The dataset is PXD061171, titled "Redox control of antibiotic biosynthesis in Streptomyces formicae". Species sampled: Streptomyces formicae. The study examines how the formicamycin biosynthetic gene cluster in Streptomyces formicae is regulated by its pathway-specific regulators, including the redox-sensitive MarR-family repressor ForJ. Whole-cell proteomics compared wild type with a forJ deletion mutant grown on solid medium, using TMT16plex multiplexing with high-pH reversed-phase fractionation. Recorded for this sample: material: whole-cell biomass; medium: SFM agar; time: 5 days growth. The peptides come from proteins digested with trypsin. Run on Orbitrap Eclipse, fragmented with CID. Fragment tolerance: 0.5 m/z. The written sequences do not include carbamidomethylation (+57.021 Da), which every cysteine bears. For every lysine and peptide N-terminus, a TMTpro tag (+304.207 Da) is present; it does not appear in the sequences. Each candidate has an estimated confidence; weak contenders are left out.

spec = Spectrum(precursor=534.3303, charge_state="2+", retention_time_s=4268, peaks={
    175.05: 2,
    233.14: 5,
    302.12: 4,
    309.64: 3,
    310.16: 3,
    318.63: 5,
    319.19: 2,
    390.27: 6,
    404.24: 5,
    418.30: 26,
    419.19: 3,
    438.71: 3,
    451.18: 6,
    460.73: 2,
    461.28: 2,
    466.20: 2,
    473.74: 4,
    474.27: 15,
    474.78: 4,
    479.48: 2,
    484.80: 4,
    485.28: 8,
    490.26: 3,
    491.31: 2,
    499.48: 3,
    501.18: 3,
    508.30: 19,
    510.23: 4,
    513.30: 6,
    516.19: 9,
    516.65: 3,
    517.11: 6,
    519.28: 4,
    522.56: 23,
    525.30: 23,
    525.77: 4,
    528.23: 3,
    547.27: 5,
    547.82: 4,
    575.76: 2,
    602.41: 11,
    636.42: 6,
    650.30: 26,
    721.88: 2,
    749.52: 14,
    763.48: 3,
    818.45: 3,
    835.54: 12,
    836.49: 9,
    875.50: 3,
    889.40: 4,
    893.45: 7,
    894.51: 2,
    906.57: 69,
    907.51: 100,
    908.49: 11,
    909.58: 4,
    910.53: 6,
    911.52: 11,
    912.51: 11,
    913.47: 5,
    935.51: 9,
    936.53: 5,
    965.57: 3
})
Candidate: ILAFSGR (0.85)
Mods: only the fixed ones | Precursor error: +0.1 ppm | Matched intensity: 25% | Source protein: Putative DNA-binding protein (KY5_7737, A0A291QMU8) | Taxon: Streptomyces formicae | Order taken from the database: L2-A3, S5-G6
Peak labels:
y1: 175.05
y3: 319.19
y4: 466.20
y6: 650.30
b1: 418.30
b3: 602.41
b4: 749.52
b6: 893.45
y3-NH3: 302.12
y5-H2O: 519.28
b2-H2O: 513.30
b5-H2O: 818.45
b6-H2O: 875.50
a1: 390.27
parent-H2O++: 525.30
b1 isotope: 419.19
b6 isotope: 894.51